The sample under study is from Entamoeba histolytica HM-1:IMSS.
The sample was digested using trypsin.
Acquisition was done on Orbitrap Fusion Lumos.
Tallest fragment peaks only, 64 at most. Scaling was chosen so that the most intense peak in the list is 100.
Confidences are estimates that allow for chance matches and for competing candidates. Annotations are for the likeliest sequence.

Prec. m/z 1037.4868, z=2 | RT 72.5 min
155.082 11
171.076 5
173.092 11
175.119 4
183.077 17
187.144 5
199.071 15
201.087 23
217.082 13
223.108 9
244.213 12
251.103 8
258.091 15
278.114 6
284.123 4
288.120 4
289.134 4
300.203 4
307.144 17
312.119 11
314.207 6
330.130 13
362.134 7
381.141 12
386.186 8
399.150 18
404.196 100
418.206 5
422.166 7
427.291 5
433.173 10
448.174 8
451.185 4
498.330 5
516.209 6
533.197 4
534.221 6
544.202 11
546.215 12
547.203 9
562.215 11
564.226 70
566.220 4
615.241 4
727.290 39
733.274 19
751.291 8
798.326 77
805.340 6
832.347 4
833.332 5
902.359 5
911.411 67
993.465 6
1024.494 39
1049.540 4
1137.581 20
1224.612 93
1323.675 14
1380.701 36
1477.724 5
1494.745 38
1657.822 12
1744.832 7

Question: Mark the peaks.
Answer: 307.14 [y2 +C(+57.02)K] | 404.20 [y3 +P] | 564.23 [y4 +C(+57.02)] | 727.29 [y5 +Y] | 798.33 [y6 +A] | 911.41 [y7 +I] | 1024.49 [y8 +I] | 1137.58 [y9 +L] | 1224.61 [y10 +S] | 1323.68 [y11 +V] | 1380.70 [y12 +G] | 1494.75 [y13 +N] | 1744.83 [y15 +SY] | 201.09 [b2 +EA] | 330.13 [b3 +E] | 751.29 [b7] | 289.13 [y2-H2O] | 386.19 [y3-H2O] | 546.22 [y4-H2O] | 547.20 [y4-NH3] | 1477.72 [y13-NH3] | 183.08 [b2-H2O] | 312.12 [b3-H2O] | 399.15 [b4-H2O] | 562.22 [b5-H2O] | 733.27 [b7-H2O] | 832.35 [b8-H2O] | 833.33 [b8-NH3] | 173.09 [a2] | 199.07 [int(ES-H2O)] | 217.08 [int(ES)] | 223.11 [int(SY-CO)] | 251.10 [int(SY)] | 258.09 [int(C(+57.02)P)] | 278.11 [int(YN)] | 288.12 [int(AES)] | 314.21 [int(SLI)] | 422.17 [int(SYNG)] | 427.29 [int(SLII)] | 451.19 [int(AESY)]

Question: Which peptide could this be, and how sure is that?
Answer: EAESYNGVSLIIAYC(+57.02)PC(+57.02)K [almost certain, 99%]

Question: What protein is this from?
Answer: pyruvate dehydrogenase (NADP(+)) (EHI_051060, C4LTX6), residues 1049 to 1066.

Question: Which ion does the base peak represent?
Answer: It is y3 at m/z 404.196: the last 3 residues (PCK), charge 1+.